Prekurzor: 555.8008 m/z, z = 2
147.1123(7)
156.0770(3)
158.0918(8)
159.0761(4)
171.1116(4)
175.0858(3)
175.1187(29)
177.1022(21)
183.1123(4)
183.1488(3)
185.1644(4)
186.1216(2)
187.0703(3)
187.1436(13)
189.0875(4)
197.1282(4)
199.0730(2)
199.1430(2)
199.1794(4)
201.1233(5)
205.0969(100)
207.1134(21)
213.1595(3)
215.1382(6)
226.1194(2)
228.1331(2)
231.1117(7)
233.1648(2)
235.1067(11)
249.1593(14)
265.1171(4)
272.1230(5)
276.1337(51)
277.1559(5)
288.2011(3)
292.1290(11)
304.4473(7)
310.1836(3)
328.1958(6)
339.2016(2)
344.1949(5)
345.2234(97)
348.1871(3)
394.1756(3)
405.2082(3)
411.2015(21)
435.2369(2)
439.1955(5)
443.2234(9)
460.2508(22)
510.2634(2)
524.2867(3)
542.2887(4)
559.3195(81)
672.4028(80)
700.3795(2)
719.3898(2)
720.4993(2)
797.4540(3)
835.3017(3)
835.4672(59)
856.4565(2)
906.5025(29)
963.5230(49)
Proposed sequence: FGAYIVDGLR (99%)
Molecular formula: C52H79N13O14; Theoretical neutral mass: 1109.5869 Da; Backbone bonds with an ion: 9 of 9; Measured neutral mass: 1109.587 Da; Stretches of unproven order: none
Explained peaks: 158.0918 = y1-NH3, 171.1116 = GL internal, 175.1187 = y1, 177.1022 = a2, 185.1644 = IV-CO internal, 205.0969 = b2, 207.1134 = AY-CO internal, 213.1595 = IV internal, 235.1067 = AY internal, 249.1593 = YI-CO internal, 272.1230 = VDG internal, 276.1337 = b3, 277.1559 = YI internal, 288.2011 = y2, 292.1290 = GAY internal, 328.1958 = y3-NH3, 345.2234 = y3, 411.2015 = a4, 439.1955 = b4, 443.2234 = y4-NH3, 460.2508 = y4, 542.2887 = y5-NH3, 559.3195 = y5, 672.4028 = y6, 835.4672 = y7, 906.5025 = y8, 963.5230 = y9

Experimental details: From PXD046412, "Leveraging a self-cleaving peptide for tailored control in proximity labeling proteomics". The sample analysed here came from Homo sapiens. The sample: material: cells; extract: streptavidin pull-down of biotinylated proteins. The peptides result from digestion with trypsin. Instrument: Q Exactive HF. Note that fragments of known charge are reported as if singly charged.